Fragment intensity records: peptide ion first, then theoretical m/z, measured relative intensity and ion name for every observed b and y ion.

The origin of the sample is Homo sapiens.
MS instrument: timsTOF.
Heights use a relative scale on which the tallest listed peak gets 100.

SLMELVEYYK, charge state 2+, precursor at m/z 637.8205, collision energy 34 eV
473.239=45.9 y3
574.291=24.4 b5
602.282=61.6 y4
701.350=100.0 y5
814.435=36.0 y6
943.477=23.3 y7
1074.518=91.8 y8

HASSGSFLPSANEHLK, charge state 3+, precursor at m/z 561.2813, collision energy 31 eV
356.193=27.4 y6++
394.190=22.9 b8++
397.256=11.8 y3
440.189=13.7 b5
448.235=57.2 y8++
504.777=29.1 y9++
526.298=7.3 y4
527.221=56.2 b6
640.341=23.6 y5
650.338=10.6 y12++
674.289=72.4 b7
711.378=17.7 y6
737.370=16.8 y14++
787.373=11.6 b8
798.410=100.0 y7
895.463=93.2 y8
1008.547=7.3 y9

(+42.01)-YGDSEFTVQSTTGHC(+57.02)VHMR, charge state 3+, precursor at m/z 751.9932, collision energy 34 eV
378.130=21.3 b3
465.162=45.1 b4
593.266=48.5 y10++
594.204=13.6 b5
702.317=35.7 y5
757.354=100.0 y13++
830.888=38.3 y14++
842.320=22.6 b7
896.398=21.7 y7
938.925=37.0 y16++
996.439=32.8 y17++
997.445=40.8 y8
1098.493=20.4 y9

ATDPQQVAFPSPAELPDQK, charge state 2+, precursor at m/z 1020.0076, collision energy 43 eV
487.251=88.4 y4
600.335=53.7 y5
641.289=28.4 b6
740.357=94.7 b7
811.394=65.3 b8
897.468=100.0 y8
958.463=49.5 b9
1081.552=30.5 y10
1299.658=54.7 y12
1398.726=56.8 y13
1439.680=28.4 b14

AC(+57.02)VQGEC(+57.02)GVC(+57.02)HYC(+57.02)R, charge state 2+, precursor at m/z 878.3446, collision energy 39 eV
232.075=73.8 b2
331.143=80.4 b3
335.150=58.0 y2
498.213=39.3 y3
516.224=72.9 b5
635.272=89.7 y4
645.266=100.0 b6
795.302=66.4 y5
951.392=32.7 y7
1111.423=65.4 y8
1121.417=58.0 b10
1297.487=29.0 y10

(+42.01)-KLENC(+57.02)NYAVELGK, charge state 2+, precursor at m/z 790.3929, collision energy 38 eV
284.197=62.4 b2
317.218=44.8 y3
413.239=83.2 b3
446.261=64.8 y4
527.282=80.0 b4
545.329=100.0 y5
616.366=42.4 y6
687.313=67.2 b5
779.430=40.0 y7
801.356=55.2 b6
893.473=53.6 y8
964.419=37.6 b7
1035.456=36.8 b8
1053.503=70.4 y9
1134.525=46.4 b9
1167.546=40.0 y10
1296.589=80.0 y11
1409.673=33.6 y12

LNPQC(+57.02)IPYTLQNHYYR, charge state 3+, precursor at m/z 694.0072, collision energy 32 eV
228.134=37.0 b2
325.187=42.4 b3
338.182=20.6 y2
440.707=58.3 y6++
453.246=31.3 b4
497.249=32.0 y7++
501.246=23.8 y3
613.276=22.1 b5
629.304=33.8 y9++
638.305=34.2 y4
677.831=74.8 y10++
726.360=13.2 b6
734.373=76.2 y11++
752.347=21.4 y5
814.388=15.7 y12++
823.413=10.3 b7
878.417=100.0 y13++
880.406=21.0 y6
926.944=44.5 y14++
993.490=13.9 y7
1094.538=23.1 y8
1257.601=13.2 y9
1354.654=30.6 y10

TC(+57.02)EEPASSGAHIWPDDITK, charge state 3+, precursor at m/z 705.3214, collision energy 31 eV
248.160=37.4 y2
262.086=32.8 b2
361.245=36.5 y3
391.128=61.4 b3
520.171=40.7 b4
562.790=54.0 y9++
564.225=49.0 b11++
591.298=28.6 y5
617.224=14.5 b5
670.336=57.7 y12++
688.351=58.1 y6
713.852=31.5 y13++
749.370=59.8 y14++
797.897=100.0 y15++
862.325=31.5 b8
862.418=28.6 y16++
874.430=21.6 y7
919.346=45.2 b9
926.939=94.6 y17++
987.515=17.0 y8
1006.955=56.8 y18++
1124.573=33.6 y9

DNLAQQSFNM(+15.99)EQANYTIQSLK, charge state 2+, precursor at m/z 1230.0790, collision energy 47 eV
475.287=100.0 y4
588.372=52.5 y5
670.315=43.8 b6
689.419=93.8 y6
852.483=96.2 y7
966.525=43.8 y8
1018.459=62.5 b9
1294.537=46.2 b11
1493.633=43.8 b13